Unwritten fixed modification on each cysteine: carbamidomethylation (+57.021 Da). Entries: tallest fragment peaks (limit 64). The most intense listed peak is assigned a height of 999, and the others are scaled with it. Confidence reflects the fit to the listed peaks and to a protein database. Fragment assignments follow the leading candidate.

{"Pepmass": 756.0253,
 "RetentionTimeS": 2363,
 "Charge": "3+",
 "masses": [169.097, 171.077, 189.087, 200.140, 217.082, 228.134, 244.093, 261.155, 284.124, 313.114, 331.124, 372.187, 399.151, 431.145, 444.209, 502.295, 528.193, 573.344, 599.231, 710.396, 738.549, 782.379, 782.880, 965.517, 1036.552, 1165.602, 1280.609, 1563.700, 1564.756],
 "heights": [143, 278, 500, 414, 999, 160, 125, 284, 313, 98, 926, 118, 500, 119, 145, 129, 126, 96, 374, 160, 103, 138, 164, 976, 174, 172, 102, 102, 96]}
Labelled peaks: {"b_2": 217.082, "y_9": 965.517, "b_3": 331.124, "a_2": 189.087, "int. PADD": 399.151, "int. NL-CO": 200.140, "int. PADDEA": 599.231, "int. PAD": 284.124, "y_2": 261.155, "y_10": 1036.552, "y_11": 1165.602, "y_15 2+ 13C": 782.880, "int. NL": 228.134, "y_6": 710.396, "b_4": 444.209, "int. AP": 169.097, "y_15 2+": 782.379, "y_4": 502.295, "int. PADDE": 528.193, "int. EN": 244.093, "y_3-NH3": 372.187, "y_12": 1280.609, "b_3-H2O": 313.114, "y_5": 573.344}
Peptide call: SENLSTAPADDEAPSAHAIQNK
Assignment confidence: 0.99
Modified residues: none
Elemental formula: C93H148N28O38
Precursor error: +1.4 ppm
Protein match: Leucine--tRNA ligase (leuS, A0A4Y4B777)
Location: 7-28
Order taken from the database: S1-E2, S5-A7, P8-D10, P14-A16, I19-Q20, N21-K22

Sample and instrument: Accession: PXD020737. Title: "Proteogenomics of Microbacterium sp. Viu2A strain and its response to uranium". The sample was obtained from Microbacterium sp. Sample conditions: strain: Viu2A. The proteins underwent trypsin digestion. Tandem mass spectra were obtained on Q Exactive HF.